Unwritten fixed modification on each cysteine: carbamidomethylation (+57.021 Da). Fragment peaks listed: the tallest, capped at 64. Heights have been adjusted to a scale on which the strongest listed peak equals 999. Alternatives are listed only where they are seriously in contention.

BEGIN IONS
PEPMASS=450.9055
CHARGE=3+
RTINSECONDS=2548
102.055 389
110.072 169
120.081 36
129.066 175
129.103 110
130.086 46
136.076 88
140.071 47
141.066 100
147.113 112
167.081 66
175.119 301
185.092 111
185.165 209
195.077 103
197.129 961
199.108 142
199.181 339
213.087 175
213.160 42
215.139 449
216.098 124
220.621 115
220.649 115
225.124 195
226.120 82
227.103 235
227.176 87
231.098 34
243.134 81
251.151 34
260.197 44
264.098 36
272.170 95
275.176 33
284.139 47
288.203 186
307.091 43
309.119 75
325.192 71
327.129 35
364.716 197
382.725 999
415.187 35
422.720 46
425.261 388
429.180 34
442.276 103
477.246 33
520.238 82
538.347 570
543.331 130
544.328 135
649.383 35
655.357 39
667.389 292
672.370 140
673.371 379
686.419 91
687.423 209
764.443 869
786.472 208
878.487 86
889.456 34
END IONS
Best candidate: ELETNPELHIR
Estimated confidence: firm, 99%
Modified residues: none | Chemical formula: C58H95N17O20 | Matched intensity: 53% | Neutral mass: 1349.695 Da | Order not shown by the fragments: E1-L2, E3-T4
What each peak is: y1 at 175.119, y2 at 288.203, y3 at 425.261, y4 at 538.347, y5 at 667.389, y6 at 764.443, y6 2+ at 382.725, y7 at 878.487, b2 at 243.134, y5-H2O at 649.383, y5-H2O 2+ at 325.192, b2-H2O at 225.124, a1 at 102.055, a2 at 215.139, internal PE-CO at 199.108, internal ET-H2O at 213.087, internal TN at 216.098, internal PE at 227.103, internal ET at 231.098, internal LH at 251.151, internal PELH at 477.246, immonium H at 110.072

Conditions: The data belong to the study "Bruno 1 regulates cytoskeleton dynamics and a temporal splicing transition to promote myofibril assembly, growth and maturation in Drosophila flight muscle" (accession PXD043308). Species sampled: Drosophila melanogaster. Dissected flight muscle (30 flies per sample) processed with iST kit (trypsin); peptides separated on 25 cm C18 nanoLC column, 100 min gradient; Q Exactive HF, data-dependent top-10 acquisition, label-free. The sample: material: flight muscle. Digestion: trypsin. Note that the data were acquired on Q Exactive HF with HCD fragmentation.